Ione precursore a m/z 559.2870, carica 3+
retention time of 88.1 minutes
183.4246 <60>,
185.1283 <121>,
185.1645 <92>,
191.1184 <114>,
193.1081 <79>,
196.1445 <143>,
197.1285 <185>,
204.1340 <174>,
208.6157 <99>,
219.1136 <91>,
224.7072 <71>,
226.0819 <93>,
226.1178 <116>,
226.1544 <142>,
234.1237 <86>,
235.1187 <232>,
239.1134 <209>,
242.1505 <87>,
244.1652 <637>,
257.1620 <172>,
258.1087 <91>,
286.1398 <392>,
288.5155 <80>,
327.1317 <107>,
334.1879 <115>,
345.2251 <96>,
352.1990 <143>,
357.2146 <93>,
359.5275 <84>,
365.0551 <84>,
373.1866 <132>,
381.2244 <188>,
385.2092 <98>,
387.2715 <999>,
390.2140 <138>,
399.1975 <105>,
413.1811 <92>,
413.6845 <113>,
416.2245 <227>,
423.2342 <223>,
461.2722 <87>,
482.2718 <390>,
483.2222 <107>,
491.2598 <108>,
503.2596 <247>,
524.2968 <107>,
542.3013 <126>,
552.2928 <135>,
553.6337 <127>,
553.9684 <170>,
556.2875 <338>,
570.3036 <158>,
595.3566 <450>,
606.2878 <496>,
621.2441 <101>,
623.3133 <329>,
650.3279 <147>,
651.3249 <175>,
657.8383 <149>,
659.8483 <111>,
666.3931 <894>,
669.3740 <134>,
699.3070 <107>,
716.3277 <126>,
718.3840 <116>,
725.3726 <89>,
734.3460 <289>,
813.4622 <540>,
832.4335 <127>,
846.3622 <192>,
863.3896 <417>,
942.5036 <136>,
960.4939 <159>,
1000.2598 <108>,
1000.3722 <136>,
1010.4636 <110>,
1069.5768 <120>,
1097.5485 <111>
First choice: KNFTDQEFALTHPK (confidence 0.99)
Mods: none
Formula: C76H114N20O23
Monoisotopic mass: 1674.8366 Da
Bonds covered: 10 of 13
From protein: Carbohydrate isomerase, KpsF/GutQ family (CT0270, Q8KFQ2)
Location: 153-166
Species: Chlorobaculum tepidum
Identified fragments: 244.1652: y2 +PK, 381.2244: y3 +H, 191.1184: y3++, 482.2718: y4 +T, 595.3566: y5 +L, 666.3931: y6 +A, 813.4622: y7 +F, 942.5036: y8 +E, 390.2140: b3 +KNF, 491.2598: b4 +T, 606.2878: b5 +D, 734.3460: b6 +Q, 863.3896: b7 +E, 1010.4636: b8 +F, 226.1544: y2-H2O, 226.1178: b2-NH3, 373.1866: b3-NH3, 846.3622: b7-NH3, 334.1879: internal LTH-H2O, 352.1990: internal LTH, 423.2342: internal ALTH

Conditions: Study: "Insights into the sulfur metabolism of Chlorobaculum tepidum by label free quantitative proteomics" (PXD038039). The sample analysed here came from Chlorobaculum tepidum TLS. Recorded for this sample: material: whole cell lysate; time: 20 hours post incubation. The protein sample was treated with trypsin for digestion. Fragmentation type: HCD.